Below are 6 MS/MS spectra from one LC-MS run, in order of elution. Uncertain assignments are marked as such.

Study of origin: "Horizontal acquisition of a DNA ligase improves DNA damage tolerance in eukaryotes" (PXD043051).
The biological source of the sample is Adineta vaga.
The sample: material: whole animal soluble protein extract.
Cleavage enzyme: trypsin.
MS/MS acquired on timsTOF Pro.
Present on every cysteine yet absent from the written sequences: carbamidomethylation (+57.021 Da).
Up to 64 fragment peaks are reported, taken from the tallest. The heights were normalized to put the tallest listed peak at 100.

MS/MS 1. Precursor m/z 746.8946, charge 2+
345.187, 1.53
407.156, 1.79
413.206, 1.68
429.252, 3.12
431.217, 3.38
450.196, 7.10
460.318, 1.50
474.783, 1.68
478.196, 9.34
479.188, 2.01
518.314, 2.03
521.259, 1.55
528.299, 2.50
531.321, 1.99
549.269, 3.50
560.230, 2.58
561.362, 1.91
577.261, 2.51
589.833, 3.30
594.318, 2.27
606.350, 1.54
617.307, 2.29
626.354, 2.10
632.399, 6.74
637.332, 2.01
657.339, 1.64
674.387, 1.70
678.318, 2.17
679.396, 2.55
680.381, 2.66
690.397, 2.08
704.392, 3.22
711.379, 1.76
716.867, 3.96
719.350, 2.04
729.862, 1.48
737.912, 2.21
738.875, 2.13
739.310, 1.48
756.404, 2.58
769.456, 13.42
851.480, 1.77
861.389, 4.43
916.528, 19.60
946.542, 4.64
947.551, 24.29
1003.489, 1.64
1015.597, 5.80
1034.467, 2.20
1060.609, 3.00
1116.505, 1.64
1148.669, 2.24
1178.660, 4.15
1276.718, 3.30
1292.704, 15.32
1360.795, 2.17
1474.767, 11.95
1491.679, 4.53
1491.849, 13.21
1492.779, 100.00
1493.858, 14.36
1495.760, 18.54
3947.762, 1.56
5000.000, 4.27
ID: AENYVFHATTVLK (high, 99%)
Annotated peaks:
1492.78,parent
916.53,y8
1292.70,y11
769.46,y7
478.20,b4
632.40,y6
1015.60,y9
861.39,b7
1178.66,y10
549.27,a5
589.83,y10^2+
560.23,b5-NH3
577.26,b5
617.31,b11^2+
561.36,y5
407.16,internal ENY
711.38,y12^2+
1116.51,b10-H2O
460.32,y4

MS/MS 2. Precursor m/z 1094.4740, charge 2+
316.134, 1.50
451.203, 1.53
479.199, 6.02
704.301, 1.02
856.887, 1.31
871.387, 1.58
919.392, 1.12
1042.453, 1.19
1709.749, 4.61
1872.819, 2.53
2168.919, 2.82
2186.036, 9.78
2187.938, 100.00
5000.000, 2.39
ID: SPMYPGASEDNDEFAESTLK (low, 60%)
Annotated peaks:
2187.94,parent
479.20,b4
1709.75,y16
1872.82,y17
451.20,a4
316.13,b3
1042.45,y19-NH3^2+
704.30,b7

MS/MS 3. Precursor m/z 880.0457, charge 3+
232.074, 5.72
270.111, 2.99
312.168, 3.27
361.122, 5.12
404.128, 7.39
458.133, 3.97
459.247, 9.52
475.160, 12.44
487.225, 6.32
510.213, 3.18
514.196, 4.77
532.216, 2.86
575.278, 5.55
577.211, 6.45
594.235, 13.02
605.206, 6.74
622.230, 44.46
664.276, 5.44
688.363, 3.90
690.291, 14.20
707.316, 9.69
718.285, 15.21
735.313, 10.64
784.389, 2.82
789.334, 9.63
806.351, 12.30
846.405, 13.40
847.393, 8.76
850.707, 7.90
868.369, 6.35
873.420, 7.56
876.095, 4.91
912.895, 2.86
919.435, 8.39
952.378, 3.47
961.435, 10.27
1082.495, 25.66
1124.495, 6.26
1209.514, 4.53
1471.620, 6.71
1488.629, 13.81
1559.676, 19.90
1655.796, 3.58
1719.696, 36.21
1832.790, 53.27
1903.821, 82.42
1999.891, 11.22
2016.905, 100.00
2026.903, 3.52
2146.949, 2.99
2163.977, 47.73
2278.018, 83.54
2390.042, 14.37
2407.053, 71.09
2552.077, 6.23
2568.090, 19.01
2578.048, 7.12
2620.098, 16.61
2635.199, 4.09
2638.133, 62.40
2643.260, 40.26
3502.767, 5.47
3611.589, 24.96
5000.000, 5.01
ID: ACENFLALCASNYYDNCLFHR (high, 99%)
Annotated peaks:
2016.91,y16
2278.02,y18
1903.82,y15
2407.05,y19
2638.13,parent
1832.79,y14
2163.98,y17
622.23,b5
1719.70,y13
1082.50,y17^2+
1559.68,y12
718.29,b6-NH3
2390.04,y19-NH3
1488.63,y11
846.41,y6
594.24,a5
475.16,b4
806.35,b7
1999.89,y16-NH3
735.31,b6
961.44,y7
707.32,a6
459.25,y3
919.44,b8
605.21,b5-NH3
1471.62,y11-NH3
1124.50,y8
232.07,b2
361.12,b3
458.13,b4-NH3
2146.95,y17-NH3

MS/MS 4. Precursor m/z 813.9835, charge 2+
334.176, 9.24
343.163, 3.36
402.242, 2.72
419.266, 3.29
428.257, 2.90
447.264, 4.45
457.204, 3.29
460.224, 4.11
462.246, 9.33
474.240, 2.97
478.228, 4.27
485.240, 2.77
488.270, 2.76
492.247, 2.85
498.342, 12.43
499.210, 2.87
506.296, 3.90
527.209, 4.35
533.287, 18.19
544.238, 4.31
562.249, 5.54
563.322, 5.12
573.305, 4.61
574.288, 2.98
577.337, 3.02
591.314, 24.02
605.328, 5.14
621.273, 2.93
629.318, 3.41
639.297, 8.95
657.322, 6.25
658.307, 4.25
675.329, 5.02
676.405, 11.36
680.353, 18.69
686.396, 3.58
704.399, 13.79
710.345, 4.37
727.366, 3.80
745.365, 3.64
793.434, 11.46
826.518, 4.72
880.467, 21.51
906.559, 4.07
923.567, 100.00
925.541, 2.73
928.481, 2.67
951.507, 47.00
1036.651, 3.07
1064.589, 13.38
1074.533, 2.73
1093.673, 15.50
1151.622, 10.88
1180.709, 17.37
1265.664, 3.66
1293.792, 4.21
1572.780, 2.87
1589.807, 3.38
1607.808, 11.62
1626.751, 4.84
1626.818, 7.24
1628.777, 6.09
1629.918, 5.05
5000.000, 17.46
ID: VAYISGLPNTIPIIR (high, 99%)
Annotated peaks:
923.57,y8
591.31,b6
1180.71,y11
1093.67,y10
704.40,b7
498.34,y4
676.41,a7
334.18,b3
563.32,a6
826.52,y7
573.31,b6-H2O
447.26,b4
1293.79,y12
419.27,a4
1036.65,y9
Likely co-fragmented peptide: ATSTNSIASIFAWTR, 2+, precursor 813.42. Ions: y3 462.25, y4 533.29, b6 562.25, b7 675.33, y5 680.35, y6 793.43, y7 880.47, y8 951.51, y9 1064.59, y10 1151.62, y11 1265.66

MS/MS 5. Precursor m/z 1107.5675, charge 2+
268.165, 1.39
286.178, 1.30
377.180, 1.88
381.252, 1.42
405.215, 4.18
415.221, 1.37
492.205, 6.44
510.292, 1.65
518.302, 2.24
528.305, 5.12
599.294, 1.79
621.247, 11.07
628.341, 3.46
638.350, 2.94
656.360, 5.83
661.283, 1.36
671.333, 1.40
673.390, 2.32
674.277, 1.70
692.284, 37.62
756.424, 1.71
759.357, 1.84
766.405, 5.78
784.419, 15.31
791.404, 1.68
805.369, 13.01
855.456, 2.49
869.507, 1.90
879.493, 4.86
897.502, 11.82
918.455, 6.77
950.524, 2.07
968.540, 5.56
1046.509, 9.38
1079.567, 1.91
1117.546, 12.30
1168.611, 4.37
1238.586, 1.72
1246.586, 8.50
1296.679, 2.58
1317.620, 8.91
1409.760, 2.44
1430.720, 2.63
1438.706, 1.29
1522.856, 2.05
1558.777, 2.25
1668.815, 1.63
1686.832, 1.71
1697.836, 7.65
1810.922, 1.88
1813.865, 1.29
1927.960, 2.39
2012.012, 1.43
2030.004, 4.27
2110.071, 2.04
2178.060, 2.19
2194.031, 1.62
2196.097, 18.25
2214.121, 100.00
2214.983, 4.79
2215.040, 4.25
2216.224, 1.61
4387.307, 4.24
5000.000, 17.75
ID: IATLEQQLAEAQLIAEDSDR (high, 99%)
Annotated peaks:
2214.12,parent
692.28,y6
784.42,b7
805.37,y7
1117.55,y10
897.50,b8
621.25,y5
1046.51,y9
1317.62,y12
1246.59,y11
918.46,y8
492.21,y4
656.36,b6
766.41,b7-H2O
968.54,b9
528.31,b5
879.49,b8-H2O
1168.61,b11
2030.00,y18
638.35,b6-H2O
1430.72,y13
1296.68,b12
1409.76,b13
1558.78,y14
950.52,b9-H2O
1522.86,b14
1079.57,b10-H2O
869.51,a8
377.18,y3
1686.83,y15
756.42,a7
674.28,y6-H2O
510.29,b5-H2O
1668.82,y15-H2O
2012.01,y18-H2O
381.25,b4-H2O
268.17,b3-H2O
415.22,internal ATLE
286.18,b3

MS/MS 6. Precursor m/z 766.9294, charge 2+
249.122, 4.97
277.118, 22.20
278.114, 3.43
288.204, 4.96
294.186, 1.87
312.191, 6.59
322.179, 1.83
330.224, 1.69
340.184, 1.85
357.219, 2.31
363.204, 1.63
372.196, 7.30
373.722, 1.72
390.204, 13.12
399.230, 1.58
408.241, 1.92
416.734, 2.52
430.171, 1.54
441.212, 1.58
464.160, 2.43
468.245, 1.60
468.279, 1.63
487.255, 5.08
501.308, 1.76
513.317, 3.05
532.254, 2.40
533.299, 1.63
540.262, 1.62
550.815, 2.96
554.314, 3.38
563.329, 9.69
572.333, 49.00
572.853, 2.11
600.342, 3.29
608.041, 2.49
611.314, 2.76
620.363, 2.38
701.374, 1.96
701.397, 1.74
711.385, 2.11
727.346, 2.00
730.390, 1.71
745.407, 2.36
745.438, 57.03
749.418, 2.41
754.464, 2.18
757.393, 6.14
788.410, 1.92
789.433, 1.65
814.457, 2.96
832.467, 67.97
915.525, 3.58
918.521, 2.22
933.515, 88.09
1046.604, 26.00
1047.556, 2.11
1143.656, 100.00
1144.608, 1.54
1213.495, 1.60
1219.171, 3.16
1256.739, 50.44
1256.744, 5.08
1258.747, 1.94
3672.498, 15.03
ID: FELPITSPFNVLR (high, 99%)
Annotated peaks:
1143.66,y10
933.52,y8
832.47,y7
745.44,y6
1256.74,y11
572.33,y10^2+
1046.60,y9
277.12,b2
390.20,b3
563.33,y10-H2O^2+
372.20,b3-H2O
312.19,internal PIT
487.26,b4
249.12,a2
288.20,y2
600.34,b5
814.46,y7-H2O
416.73,y7^2+
620.36,y11-NH3^2+
788.41,b7
501.31,y4
701.40,b6